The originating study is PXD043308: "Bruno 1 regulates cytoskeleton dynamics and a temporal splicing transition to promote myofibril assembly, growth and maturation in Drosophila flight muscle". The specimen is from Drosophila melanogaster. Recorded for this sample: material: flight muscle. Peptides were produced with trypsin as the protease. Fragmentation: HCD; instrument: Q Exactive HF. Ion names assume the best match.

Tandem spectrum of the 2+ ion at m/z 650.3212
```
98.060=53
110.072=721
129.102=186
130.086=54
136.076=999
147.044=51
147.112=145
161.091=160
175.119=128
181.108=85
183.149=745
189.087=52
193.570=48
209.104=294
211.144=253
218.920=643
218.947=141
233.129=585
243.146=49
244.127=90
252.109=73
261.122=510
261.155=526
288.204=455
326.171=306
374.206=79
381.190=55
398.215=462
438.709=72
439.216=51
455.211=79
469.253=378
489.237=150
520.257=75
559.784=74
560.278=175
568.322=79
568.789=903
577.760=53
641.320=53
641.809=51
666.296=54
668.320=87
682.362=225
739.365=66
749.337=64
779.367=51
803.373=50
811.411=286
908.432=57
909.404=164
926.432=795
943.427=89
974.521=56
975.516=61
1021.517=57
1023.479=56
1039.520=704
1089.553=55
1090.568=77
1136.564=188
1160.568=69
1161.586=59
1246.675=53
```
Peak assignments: {"147.112": "y1", "261.155": "y2", "398.215": "y3", "469.253": "y4", "568.322": "y5", "682.362": "y6", "811.411": "y7", "926.432": "y8", "1039.520": "y9", "520.257": "y9(2+)", "1136.564": "y10", "568.789": "y10(2+)", "261.122": "b2", "374.206": "b3", "489.237": "b4", "129.102": "y1-H2O", "130.086": "y1-NH3", "243.146": "y2-H2O", "244.127": "y2-NH3", "381.190": "y3-NH3", "908.432": "y8-H2O", "909.404": "y8-NH3", "455.211": "y8-NH3(2+)", "1021.517": "y9-H2O", "559.784": "y10-H2O(2+)", "560.278": "y10-NH3(2+)", "233.129": "a2", "641.320": "parent-H2O(2+)", "641.809": "parent-NH3(2+)", "181.108": "internal AH-CO", "183.149": "internal PL-CO", "209.104": "internal AH", "211.144": "internal PL", "252.109": "internal HN", "326.171": "internal PLD", "668.320": "internal PLDENV", "110.072": "imm(H)", "136.076": "imm(Y)"}
Likeliest peptide: YPLDENVAHNK (very high)
Theoretical neutral mass: 1298.6255 Da | Intensity explained: 80% | Precursor neutral mass: 1298.628 Da